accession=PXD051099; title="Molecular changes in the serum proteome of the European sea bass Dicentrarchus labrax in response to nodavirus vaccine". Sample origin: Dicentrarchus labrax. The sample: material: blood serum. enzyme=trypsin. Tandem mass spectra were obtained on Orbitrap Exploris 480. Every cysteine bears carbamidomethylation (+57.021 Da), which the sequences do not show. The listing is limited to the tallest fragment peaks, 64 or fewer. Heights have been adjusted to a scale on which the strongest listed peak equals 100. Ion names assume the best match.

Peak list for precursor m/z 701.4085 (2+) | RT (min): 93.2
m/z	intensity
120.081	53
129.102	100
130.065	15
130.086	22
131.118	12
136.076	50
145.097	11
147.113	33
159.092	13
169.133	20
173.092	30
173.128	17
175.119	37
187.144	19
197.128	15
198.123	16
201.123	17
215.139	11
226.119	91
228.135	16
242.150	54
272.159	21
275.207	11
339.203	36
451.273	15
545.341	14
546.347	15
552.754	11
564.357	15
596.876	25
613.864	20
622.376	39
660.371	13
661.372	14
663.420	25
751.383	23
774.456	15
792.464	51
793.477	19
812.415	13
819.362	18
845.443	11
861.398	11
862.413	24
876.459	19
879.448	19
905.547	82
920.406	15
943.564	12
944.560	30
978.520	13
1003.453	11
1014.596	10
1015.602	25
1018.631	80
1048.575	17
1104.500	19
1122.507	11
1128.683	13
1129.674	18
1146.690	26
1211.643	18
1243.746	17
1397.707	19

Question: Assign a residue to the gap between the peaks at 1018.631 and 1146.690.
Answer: The step is 128.059; glutamine (Q) has residue mass 128.059 and matches it.

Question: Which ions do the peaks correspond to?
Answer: 175.119 is y1 +R, 564.357 is y4 +ILY, 663.420 is y5 +V, 792.464 is y6 +E, 905.547 is y7 +L, 1018.631 is y8 +L, 1146.690 is y9 +Q, 1243.746 is y10 +P, 622.376 is y10(2+), 774.456 is y6-H2O, 1128.683 is y9-H2O, 1129.674 is y9-NH3, 613.864 is y10-NH3(2+), 228.135 is a3, 339.203 is internal PQL, 136.076 is immonium Y

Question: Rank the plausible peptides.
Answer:
#1 GTPQLLEVILYR - confident

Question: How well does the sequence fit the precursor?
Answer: The error is -0.2 ppm relative to the theoretical m/z of 701.4087.

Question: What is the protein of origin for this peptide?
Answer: Ig-like domain-containing protein (LOC127363025, A0A8C4GG68), residues 144 to 155.

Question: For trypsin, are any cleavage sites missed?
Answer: None.